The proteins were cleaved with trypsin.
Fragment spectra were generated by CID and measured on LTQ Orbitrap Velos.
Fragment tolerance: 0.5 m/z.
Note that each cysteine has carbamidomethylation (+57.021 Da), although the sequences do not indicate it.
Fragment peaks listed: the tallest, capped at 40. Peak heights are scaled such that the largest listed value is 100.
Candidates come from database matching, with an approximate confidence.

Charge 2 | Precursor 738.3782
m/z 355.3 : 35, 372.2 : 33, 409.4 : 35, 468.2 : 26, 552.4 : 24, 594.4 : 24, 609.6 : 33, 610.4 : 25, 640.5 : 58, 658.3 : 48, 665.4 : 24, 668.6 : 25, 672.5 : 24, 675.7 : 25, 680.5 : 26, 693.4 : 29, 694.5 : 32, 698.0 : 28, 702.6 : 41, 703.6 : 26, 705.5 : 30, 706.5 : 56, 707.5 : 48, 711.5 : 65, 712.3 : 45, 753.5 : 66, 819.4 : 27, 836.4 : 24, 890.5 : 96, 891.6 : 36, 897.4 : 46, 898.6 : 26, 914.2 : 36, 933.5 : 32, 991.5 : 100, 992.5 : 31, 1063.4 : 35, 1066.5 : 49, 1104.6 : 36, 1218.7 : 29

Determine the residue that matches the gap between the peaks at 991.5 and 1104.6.
Delta = 113.1; match: leucine or isoleucine (L/I) (residue mass 113.1).

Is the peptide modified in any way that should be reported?
Yes. On the peptide: a heavy SILAC label on K13.

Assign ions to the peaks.
640.5 is y6+ | 753.5 is y7+ | 890.5 is y8+ | 991.5 is y9+ | 1104.6 is y10+ | 1218.7 is y11+ | 658.3 is y12++ | 372.2 is b3+ | 836.4 is b7+ | 1063.4 is b9+ | 468.2 is b4-NH3+ | 819.4 is b7-NH3+ | 891.6 is y8+ iso1 | 992.5 is y9+ iso1

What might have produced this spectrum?
CPNLTHLNLSGNK(+8), very strong, 99%